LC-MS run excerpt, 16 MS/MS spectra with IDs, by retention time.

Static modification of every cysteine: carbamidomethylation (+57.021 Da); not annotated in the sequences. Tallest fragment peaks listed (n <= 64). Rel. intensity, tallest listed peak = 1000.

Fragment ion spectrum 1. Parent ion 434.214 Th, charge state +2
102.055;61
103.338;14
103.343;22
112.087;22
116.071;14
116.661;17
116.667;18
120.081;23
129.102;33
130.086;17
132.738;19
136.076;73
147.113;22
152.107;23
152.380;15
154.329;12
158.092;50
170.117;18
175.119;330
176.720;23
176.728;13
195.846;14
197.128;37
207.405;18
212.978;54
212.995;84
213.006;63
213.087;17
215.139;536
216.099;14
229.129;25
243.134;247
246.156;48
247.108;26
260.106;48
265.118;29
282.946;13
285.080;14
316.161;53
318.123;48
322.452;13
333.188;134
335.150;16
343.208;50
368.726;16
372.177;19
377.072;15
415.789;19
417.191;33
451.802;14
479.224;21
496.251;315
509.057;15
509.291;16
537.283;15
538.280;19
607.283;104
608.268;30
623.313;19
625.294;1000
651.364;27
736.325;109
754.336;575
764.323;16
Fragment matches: 625.294 [y5], 754.336 [y6], 215.139 [a2], 175.119 [y1], 496.251 [y4], 243.134 [b2], 333.188 [y3], 736.325 [y6-H2O], 607.283 [y5-H2O], 136.076 [imm. Y], 102.055 [imm. E], 316.161 [y3-NH3], 158.092 [y1-NH3], 246.156 [y2], 608.268 [y5-NH3], 229.129 [y2-NH3], 112.087 [imm. R-NH3], 479.224 [y4-NH3], 372.177 [b3]
Putative IDs:
  LEEYSAR: 0.99

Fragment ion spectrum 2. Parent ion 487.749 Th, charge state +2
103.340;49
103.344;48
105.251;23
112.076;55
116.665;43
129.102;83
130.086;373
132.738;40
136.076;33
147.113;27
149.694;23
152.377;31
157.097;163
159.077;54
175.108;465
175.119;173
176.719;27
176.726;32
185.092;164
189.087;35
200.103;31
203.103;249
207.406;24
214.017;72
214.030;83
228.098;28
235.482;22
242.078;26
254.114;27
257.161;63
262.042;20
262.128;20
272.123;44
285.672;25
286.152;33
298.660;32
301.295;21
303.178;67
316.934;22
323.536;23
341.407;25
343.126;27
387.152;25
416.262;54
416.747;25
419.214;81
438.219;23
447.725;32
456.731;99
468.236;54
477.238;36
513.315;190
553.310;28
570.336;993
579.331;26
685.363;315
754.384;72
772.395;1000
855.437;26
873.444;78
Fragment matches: 772.395 [y7], 570.336 [y5], 175.108 [a2], 685.363 [y6], 203.103 [b2], 513.315 [y4], 175.119 [y1], 185.092 [b2-H2O], 873.444 [y8], 754.384 [y7-H2O], 303.178 [y2], 257.161 [y4 2+], 416.262 [y3], 272.123 [b3-H2O], 189.087 [int. TS], 286.152 [y2-NH3], 553.310 [y5-NH3], 855.437 [y8-H2O], 285.672 [y5 2+], 387.152 [b4-H2O]
Putative IDs:
  TTSDGPLQR: 0.99

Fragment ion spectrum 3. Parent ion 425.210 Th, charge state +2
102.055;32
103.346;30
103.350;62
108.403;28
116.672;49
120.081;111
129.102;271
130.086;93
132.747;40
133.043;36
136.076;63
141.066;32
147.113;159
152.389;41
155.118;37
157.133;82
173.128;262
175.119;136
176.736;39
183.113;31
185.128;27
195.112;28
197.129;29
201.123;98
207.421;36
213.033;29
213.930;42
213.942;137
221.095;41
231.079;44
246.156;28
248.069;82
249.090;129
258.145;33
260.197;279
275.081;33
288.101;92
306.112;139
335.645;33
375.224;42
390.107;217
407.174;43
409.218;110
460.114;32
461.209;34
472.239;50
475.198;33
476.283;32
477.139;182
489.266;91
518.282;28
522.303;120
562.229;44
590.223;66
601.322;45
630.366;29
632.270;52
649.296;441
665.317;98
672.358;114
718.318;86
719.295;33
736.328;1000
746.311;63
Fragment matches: 736.328 [y6], 649.296 [y5], 260.197 [y2], 129.102 [y1-H2O], 173.128 [a2], 390.107 [int. CND], 477.139 [int. SCND], 147.113 [y1], 201.123 [b2], 130.086 [y1-NH3], 489.266 [y4], 718.318 [y6-H2O], 248.069 [int. SC], 590.223 [b5], 632.270 [y5-NH3], 472.239 [y4-NH3], 562.229 [a5], 375.224 [y3], 133.043 [imm. C(cam)], 475.198 [b4], 719.295 [y6-NH3], 275.081 [int. CN], 183.113 [b2-H2O]
Putative IDs:
  LSCNDLK: 0.99

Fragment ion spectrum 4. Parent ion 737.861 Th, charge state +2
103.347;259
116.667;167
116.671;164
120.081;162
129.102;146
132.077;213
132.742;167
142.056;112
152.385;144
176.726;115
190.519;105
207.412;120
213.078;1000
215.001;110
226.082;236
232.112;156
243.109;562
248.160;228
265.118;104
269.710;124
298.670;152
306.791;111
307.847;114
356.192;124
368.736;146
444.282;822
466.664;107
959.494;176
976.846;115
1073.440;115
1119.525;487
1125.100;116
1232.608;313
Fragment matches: 444.282 [y4], 243.109 [b2], 1119.525 [y9], 1232.608 [y10], 226.082 [b2-NH3], 248.160 [y2], 959.494 [y8], 129.102 [y1-H2O], 356.192 [b3]
Putative IDs:
  NQICCNLQPVTK: 0.90

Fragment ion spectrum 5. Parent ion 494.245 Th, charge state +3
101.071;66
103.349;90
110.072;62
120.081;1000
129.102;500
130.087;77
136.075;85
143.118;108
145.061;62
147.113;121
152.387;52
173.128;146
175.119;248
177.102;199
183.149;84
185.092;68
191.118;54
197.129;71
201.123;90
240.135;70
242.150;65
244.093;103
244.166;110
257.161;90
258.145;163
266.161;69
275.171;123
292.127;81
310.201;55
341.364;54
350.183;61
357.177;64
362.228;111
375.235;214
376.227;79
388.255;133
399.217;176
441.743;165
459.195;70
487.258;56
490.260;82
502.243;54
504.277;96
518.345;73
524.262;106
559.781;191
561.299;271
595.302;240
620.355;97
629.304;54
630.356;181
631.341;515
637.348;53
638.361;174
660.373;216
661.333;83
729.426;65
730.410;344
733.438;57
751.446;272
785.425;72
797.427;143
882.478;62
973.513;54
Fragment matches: 120.081 [imm. F], 561.299 [y5], 175.119 [y1], 595.302 [y11 2+], 660.373 [y6], 375.235 [y3], 559.781 [y10 2+], 399.217 [y7 2+], 797.427 [y7], 524.262 [y9 2+], 136.075 [imm. Y], 490.260 [y4], 292.127 [b3], 459.195 [int. ASYH], 145.061 [b2], 110.072 [imm. H]
Putative IDs:
  SGFAASYHVADSIR: 0.99

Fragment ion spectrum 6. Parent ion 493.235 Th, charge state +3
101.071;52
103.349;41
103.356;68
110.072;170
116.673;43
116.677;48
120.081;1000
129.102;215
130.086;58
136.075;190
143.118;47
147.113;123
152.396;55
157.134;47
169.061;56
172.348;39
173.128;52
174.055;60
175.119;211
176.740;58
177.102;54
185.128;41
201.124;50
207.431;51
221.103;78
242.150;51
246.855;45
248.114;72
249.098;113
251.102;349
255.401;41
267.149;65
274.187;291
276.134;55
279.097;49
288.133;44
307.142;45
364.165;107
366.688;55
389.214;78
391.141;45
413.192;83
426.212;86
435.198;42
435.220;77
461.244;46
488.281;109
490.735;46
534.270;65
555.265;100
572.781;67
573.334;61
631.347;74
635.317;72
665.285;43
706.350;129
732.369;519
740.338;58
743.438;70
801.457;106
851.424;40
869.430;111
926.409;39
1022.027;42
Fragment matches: 120.081 [imm. F], 732.369 [y7], 129.102 [y1-H2O], 110.072 [imm. H], 147.113 [y1], 869.430 [y8], 364.165 [y3], 426.212 [y8-H2O 2+], 413.192 [int. FQH], 435.220 [y8 2+], 635.317 [y6], 572.781 [y10 2+], 534.270 [y5], 130.086 [y1-NH3], 169.061 [b2-H2O], 366.688 [y7 2+], 276.134 [int. FQ], 101.071 [imm. Q], 173.128 [int. TV-CO], 201.124 [int. TV], 490.735 [y9-NH3 2+], 307.142 [y2], 435.198 [y4], 851.424 [y8-H2O], 926.409 [b8-H2O]
Putative IDs:
  EGFFQHPTVAGCK: 0.99

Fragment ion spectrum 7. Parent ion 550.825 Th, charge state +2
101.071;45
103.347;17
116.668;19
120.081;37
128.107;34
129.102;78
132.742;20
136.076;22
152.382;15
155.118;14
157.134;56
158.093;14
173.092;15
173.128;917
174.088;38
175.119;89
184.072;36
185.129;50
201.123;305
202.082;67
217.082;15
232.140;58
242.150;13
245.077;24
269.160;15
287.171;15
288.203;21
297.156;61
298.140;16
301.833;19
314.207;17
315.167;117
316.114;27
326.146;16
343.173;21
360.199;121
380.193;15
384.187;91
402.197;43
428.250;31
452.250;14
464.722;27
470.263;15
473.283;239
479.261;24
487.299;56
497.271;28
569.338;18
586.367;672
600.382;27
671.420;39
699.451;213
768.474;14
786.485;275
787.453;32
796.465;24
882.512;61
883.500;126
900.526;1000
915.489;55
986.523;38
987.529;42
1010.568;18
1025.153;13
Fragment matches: 900.526 [y8], 173.128 [a2], 586.367 [y5], 201.123 [b2], 786.485 [y7], 473.283 [y4], 699.451 [y6], 883.500 [y8-NH3], 360.199 [y3], 315.167 [b3], 384.187 [b4-H2O], 175.119 [y1], 202.082 [int. NS], 297.156 [b3-H2O], 882.512 [y8-H2O], 232.140 [y2], 101.071 [imm. Q], 402.197 [b4], 174.088 [int. NS-CO], 184.072 [int. NS-H2O], 428.250 [int. NSIL], 497.271 [b5-H2O], 343.173 [y3-NH3], 569.338 [y5-NH3], 314.207 [int. SIL], 298.140 [b3-NH3], 287.171 [a3], 158.093 [y1-NH3], 768.474 [y7-H2O], 242.150 [int. IQ]
Putative IDs:
  TVNSILIQGR: 0.99

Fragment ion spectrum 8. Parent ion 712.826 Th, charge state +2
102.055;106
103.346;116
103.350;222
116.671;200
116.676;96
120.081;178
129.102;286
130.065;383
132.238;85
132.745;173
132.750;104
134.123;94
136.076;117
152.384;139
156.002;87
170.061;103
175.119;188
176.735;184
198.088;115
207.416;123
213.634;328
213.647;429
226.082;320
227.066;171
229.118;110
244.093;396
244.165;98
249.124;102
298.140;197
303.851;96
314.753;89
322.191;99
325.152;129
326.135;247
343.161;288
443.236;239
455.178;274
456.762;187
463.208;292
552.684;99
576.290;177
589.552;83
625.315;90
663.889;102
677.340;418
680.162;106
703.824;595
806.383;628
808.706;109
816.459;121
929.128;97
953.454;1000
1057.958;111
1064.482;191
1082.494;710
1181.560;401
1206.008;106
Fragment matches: 953.454 [y7], 1082.494 [y8], 806.383 [y6], 703.824 [precursor-H2O 2+], 677.340 [y5], 1181.560 [y9], 244.093 [b2], 226.082 [b2-H2O], 463.208 [y3], 343.161 [b3], 455.178 [b4-NH3], 326.135 [b3-NH3], 1064.482 [y8-H2O], 175.119 [y1], 120.081 [imm. F], 576.290 [y4], 227.066 [b2-NH3], 325.152 [b3-H2O], 229.118 [int. VE], 102.055 [imm. E]
Putative IDs:
  QDVEFETLQCR: 0.99

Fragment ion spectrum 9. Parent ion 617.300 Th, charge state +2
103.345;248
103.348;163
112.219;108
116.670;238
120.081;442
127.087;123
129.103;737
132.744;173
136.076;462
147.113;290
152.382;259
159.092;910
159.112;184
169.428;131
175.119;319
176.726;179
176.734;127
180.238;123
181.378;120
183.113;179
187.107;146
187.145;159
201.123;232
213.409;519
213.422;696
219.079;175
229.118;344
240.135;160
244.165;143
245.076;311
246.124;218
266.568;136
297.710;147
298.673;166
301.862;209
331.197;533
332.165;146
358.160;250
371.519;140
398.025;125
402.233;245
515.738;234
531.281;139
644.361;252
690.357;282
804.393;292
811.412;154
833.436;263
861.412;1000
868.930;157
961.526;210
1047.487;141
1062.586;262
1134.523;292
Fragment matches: 861.412 [y8], 159.092 [imm. W], 129.103 [y1-H2O], 331.197 [y3], 1134.523 [y10], 804.393 [y7], 147.113 [y1], 644.361 [y6], 402.233 [y4], 515.738 [y9-NH3 2+], 159.112 [a2], 187.107 [b2], 1047.487 [y9], 531.281 [y5]
Putative IDs:
  VSWGCIEAPSK: 0.99

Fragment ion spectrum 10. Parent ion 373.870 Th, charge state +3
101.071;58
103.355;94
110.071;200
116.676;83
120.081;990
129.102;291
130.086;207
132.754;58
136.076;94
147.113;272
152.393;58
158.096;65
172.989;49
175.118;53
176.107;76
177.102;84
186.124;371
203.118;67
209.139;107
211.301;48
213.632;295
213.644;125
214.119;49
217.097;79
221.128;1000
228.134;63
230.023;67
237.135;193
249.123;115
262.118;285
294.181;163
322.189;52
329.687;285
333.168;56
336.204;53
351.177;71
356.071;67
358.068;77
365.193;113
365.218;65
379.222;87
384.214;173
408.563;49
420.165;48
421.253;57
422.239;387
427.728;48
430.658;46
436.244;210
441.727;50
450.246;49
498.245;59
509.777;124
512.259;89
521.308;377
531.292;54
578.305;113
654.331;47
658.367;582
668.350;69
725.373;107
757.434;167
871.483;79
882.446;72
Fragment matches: 221.128 [a2], 120.081 [imm. F], 658.367 [y6], 422.239 [y4], 521.308 [y5], 186.124 [int. NV-CO], 129.102 [y1-H2O], 262.118 [int. FN], 329.687 [y6 2+], 147.113 [y1], 436.244 [y8 2+], 130.086 [y1-NH3], 110.071 [imm. H], 237.135 [int. VH], 757.434 [y7], 294.181 [y2], 509.777 [y9 2+], 249.123 [b2], 365.193 [int. HVGA], 209.139 [int. VH-CO], 379.222 [y7 2+], 871.483 [y8], 351.177 [int. NVH], 365.218 [y3], 228.134 [int. VGA], 498.245 [int. FNVH], 336.204 [int. VHV], 214.119 [int. NV], 450.246 [int. NVHV], 427.728 [y8-NH3 2+]
Putative IDs:
  TFNVHVGAFK: 0.99

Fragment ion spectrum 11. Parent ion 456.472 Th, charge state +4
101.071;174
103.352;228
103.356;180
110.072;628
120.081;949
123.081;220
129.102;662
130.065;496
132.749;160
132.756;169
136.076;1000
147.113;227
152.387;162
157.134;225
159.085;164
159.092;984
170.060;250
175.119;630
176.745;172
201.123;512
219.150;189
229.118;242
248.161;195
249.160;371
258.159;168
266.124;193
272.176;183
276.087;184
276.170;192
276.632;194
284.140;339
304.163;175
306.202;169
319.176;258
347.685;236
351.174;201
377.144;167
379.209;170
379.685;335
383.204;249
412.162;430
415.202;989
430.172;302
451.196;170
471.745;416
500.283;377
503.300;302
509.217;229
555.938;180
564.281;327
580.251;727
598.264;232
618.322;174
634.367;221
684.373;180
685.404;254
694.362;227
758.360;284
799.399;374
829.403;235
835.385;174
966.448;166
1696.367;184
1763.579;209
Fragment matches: 136.076 [imm. Y], 415.202 [y7 2+], 159.092 [imm. W], 580.251 [b5-H2O], 175.119 [y1], 110.072 [imm. H], 412.162 [b3-H2O], 471.745 [y8 2+], 500.283 [y4-CH4SO], 284.140 [int. PW], 379.685 [y6 2+], 564.281 [y4], 430.172 [b3], 758.360 [y6], 319.176 [y5-CH4SO 2+], 383.204 [y7-CH4SO 2+], 347.685 [y6-CH4SO 2+], 829.403 [y7], 598.264 [b5], 509.217 [b4-H2O], 694.362 [y6-CH4SO], 351.174 [y5 2+], 266.124 [int. AGH], 304.163 [y2], 451.196 [y3], 379.209 [int. IAGH]
Putative IDs:
  EYHPAPWIAGHLM(+15.99)ER: 0.99

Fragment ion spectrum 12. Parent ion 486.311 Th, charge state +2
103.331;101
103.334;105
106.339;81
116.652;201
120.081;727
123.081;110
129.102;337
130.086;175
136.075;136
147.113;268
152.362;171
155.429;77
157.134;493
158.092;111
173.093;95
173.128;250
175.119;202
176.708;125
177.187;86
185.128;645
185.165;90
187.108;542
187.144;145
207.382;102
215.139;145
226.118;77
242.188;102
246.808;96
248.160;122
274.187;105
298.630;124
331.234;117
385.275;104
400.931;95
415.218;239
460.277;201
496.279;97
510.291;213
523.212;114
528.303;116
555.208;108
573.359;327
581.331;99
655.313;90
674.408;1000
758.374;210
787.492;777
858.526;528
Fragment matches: 674.408 [y6], 787.492 [y7], 185.128 [b2], 858.526 [y8], 157.134 [a2], 129.102 [y1-H2O], 573.359 [y5], 147.113 [y1], 415.218 [int. TIEA], 460.277 [y4], 130.086 [y1-NH3], 187.144 [int. IT-CO], 215.139 [int. IT], 331.234 [y3], 242.188 [y2-H2O]
Putative IDs:
  LAITIEALK: 0.99

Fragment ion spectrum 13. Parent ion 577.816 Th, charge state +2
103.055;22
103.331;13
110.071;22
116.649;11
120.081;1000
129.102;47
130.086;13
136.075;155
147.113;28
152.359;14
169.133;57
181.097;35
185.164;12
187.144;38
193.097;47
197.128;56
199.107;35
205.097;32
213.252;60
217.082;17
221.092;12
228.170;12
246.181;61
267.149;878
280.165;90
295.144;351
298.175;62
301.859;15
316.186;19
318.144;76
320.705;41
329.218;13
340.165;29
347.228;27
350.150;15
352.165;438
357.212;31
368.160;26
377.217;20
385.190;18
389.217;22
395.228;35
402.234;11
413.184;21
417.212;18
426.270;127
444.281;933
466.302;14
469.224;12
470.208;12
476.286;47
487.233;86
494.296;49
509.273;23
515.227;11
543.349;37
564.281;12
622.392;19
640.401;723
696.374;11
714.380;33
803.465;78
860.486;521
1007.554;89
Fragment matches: 120.081 [imm. F], 444.281 [y4], 267.149 [a2], 640.401 [y6], 860.486 [y8], 352.165 [b3], 295.144 [b2], 136.075 [imm. Y], 426.270 [y4-H2O], 280.165 [int. VPT-H2O], 1007.554 [y9], 487.233 [a4], 803.465 [y7], 318.144 [int. GYP], 298.175 [int. VPT], 246.181 [y2], 169.133 [int. PV-CO], 197.128 [int. PV], 494.296 [int. PVPTV], 129.102 [y1-H2O], 193.097 [int. GY-CO], 320.705 [y6 2+], 543.349 [y5], 395.228 [int. PVPT], 181.097 [int. PT-H2O], 199.107 [int. PT], 205.097 [int. FG], 147.113 [y1], 347.228 [y3], 368.160 [int. FGY], 622.392 [y6-H2O], 417.212 [int. GYPV], 130.086 [y1-NH3], 329.218 [y3-H2O], 228.170 [y2-H2O], 221.092 [int. GY], 402.234 [y7 2+], 515.227 [b4]
Putative IDs:
  FFGYPVPTVK: 0.99

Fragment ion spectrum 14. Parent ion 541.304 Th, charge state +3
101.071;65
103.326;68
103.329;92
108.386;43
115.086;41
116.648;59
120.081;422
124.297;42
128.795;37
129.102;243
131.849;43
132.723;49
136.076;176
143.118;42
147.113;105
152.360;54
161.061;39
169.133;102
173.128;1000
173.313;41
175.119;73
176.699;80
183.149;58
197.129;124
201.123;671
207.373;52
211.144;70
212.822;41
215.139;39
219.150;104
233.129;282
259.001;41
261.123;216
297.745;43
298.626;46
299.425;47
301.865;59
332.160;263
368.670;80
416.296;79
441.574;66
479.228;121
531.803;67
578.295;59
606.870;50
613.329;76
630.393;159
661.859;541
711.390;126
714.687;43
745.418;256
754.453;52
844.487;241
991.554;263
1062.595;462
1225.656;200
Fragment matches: 173.128 [a2], 201.123 [b2], 661.859 [y11 2+], 1062.595 [y9], 120.081 [imm. F], 233.129 [int. PY-CO], 332.160 [int. PYA], 991.554 [y8], 745.418 [y6], 129.102 [y1-H2O], 844.487 [y7], 261.123 [int. PY], 1225.656 [y10], 136.076 [imm. Y], 630.393 [y5], 711.390 [y12 2+], 197.129 [int. VP], 479.228 [int. PYAF], 147.113 [y1], 169.133 [int. VP-CO], 416.296 [y3], 613.329 [y10 2+], 531.803 [y9 2+], 441.574 [y11 3+], 578.295 [int. PYAFV]
Putative IDs:
  TVVPYAFVDVDRIK: 0.99

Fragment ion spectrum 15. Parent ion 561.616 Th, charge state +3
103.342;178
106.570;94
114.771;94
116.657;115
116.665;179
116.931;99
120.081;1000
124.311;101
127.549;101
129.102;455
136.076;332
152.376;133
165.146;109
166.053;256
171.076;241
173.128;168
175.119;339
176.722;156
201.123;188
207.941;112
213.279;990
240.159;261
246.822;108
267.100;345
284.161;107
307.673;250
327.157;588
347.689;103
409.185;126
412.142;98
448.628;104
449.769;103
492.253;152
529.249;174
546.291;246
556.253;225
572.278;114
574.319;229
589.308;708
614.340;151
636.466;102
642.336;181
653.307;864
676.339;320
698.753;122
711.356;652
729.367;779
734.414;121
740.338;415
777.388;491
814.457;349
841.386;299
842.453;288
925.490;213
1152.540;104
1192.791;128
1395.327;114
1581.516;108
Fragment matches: 120.081 [imm. F], 653.307 [y5], 729.367 [b6], 589.308 [y5-CH4SO], 327.157 [y5 2+], 777.388 [y7-CH4SO], 740.338 [y6], 814.457 [a7], 175.119 [y1], 676.339 [y6-CH4SO], 841.386 [y7], 842.453 [b7], 556.253 [y4], 925.490 [b8-H2O], 201.123 [int. IS], 642.336 [b5], 529.249 [b4], 173.128 [int. IS-CO], 492.253 [y4-CH4SO], 614.340 [a5], 409.185 [y3]
Putative IDs:
  ARDWISITSPFM(+15.99)SR: 0.99

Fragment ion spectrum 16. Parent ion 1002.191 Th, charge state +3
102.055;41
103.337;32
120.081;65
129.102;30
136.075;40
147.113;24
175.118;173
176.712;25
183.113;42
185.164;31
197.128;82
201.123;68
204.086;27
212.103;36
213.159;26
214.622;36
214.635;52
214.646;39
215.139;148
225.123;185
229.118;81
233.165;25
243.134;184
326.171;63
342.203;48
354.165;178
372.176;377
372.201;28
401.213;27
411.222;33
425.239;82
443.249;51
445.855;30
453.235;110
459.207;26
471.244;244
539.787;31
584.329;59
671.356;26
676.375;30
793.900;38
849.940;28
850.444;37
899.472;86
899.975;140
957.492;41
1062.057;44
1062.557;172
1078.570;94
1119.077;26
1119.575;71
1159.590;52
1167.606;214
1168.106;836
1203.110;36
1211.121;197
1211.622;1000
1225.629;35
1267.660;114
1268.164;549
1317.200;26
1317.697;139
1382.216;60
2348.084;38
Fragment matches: 372.176 [b3], 471.244 [b4], 1167.606 [y21 2+], 1211.121 [y22 2+], 225.123 [b2-H2O], 243.134 [b2], 354.165 [b3-H2O], 175.118 [y1], 215.139 [a2], 899.975 [y16 2+ iso1], 1267.660 [y23 2+], 453.235 [b4-H2O], 899.472 [y16 2+], 425.239 [int. PLDV], 326.171 [int. PLD], 584.329 [b5], 443.249 [a4], 342.203 [int. LEV], 1062.057 [y19 2+], 102.055 [a1], 850.444 [y15 2+ iso1], 849.940 [y15 2+], 1119.077 [y20 2+], 671.356 [b6], 1317.200 [y24 2+]
Putative IDs:
  ELEVISPNPLDVISTNVNEIPERVGDR: 0.90

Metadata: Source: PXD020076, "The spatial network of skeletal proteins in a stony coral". Biological source: Stylophora pistillata. The study maps spatial protein–protein interactions among the organic matrix proteins embedded in the skeleton of the stony coral Stylophora pistillata. Cleaned, powdered skeleton was chemically cross-linked with BS3, then decalcified in EDTA, giving EDTA-soluble and EDTA-insoluble protein fractions. Cross-linked peptides were identified by tandem mass spectrometry to build interaction networks. Recorded for this sample: material: skeleton (cleaned skeletal powder); treatment: BS3 cross-linking; extract: EDTA-soluble skeletal organic matrix. Cleaved with trypsin. Acquired on Q Exactive HF.